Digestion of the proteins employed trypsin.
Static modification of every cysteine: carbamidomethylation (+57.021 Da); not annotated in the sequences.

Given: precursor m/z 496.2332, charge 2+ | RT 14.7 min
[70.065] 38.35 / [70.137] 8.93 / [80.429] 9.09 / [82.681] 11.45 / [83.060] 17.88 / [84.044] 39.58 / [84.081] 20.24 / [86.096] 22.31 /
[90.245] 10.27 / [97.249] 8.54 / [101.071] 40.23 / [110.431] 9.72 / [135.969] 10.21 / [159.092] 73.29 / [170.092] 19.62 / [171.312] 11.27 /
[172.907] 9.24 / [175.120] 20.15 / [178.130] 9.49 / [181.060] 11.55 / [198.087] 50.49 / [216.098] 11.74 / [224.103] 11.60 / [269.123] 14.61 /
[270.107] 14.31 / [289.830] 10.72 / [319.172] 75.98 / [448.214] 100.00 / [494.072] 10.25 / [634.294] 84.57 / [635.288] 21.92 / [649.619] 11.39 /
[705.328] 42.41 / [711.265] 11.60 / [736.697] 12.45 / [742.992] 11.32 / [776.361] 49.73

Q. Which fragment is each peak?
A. 84.044 [immonium E-H2O], 101.071 [a1], 159.092 [immonium W], 175.120 [y1], 198.087 [b2-H2O], 216.098 [b2], 269.123 [b3-H2O], 270.107 [b3-NH3], 319.172 [y3], 448.214 [y4], 634.294 [y5], 705.328 [y6], 776.361 [y7]

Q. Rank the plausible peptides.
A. QSAAWESGR
Certainty: 99%

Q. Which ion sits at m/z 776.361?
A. You are looking at y7 at m/z 776.361, which corresponds to the last 7 residues (AAWESGR), charge 1+.